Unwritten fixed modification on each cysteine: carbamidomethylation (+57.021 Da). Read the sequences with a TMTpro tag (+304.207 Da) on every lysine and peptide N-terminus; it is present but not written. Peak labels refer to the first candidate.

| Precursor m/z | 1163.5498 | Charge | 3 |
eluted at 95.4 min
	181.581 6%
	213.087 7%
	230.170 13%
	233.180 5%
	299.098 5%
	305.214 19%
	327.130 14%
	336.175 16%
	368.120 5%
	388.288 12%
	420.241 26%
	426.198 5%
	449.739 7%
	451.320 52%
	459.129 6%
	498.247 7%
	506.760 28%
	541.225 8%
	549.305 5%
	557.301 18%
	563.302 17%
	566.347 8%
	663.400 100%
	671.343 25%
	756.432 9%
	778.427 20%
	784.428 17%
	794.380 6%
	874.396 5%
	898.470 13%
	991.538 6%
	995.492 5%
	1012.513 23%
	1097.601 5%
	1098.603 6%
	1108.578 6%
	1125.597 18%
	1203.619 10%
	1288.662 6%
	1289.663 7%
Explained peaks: y1 (451.32), y2 (566.35), y3 (663.40), y4 (778.43), y6 (991.54), y8 (1203.62), b1 (420.24), b2 (557.30), b3 (671.34), b3²⁺ (336.18), b4 (784.43), b5 (898.47), b5²⁺ (449.74), b6 (1012.51), b6²⁺ (506.76), b7 (1125.60), b7²⁺ (563.30), b8 (1288.66), b6-NH3 (995.49), b6-NH3²⁺ (498.25), b7-NH3 (1108.58), a4 (756.43), a7 (1097.60), internal PD (213.09), internal NPD (327.13), internal PDNV (426.20), internal PDNVD (541.23), cleaved tag (305.21), a7 M+1 (1098.60), b8 M+1 (1289.66)
Potential peptides: {"DHNINNIYDS(ph)NCLLTNPDNVDPDK": 0.65, "DHNINNIYDSNCLLT(ph)NPDNVDPDK": 0.30}
These differ only in where the modification sits.
From protein: Uncharacterized protein (PF3D7_1312800, Q8IEJ4)
Protein positions: 112-135
Species: Plasmodium falciparum
Precursor neutral mass: 3487.628 Da

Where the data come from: Sample: Plasmodium falciparum 3D7. Saponin-lysed schizonts, urea extraction, LysC/trypsin digestion, TMTpro 18-plex labelling, SMOAC (TiO2 and Fe-NTA) phosphopeptide enrichment, high-pH reversed-phase fractionation; nanoLC on 50 cm EASY-Spray column, Orbitrap DDA with HCD MS2 and SPS MS3. Experimental condition: strain: 3D7; material: schizonts; treatment: compound 2 for 2 h then washout for 15 min; extract: phosphopeptides (SMOAC TiO2 and Fe-NTA), high pH reversed-phase fraction; tmt mix: PKG-GFP control, pkg T695A and pkg T695E lines (rapamycin treated), 3 biological x 2 technical replicates; fraction: 4. Proteolytic enzyme: trypsin. Spectra were recorded on Orbitrap Eclipse using HCD fragmentation.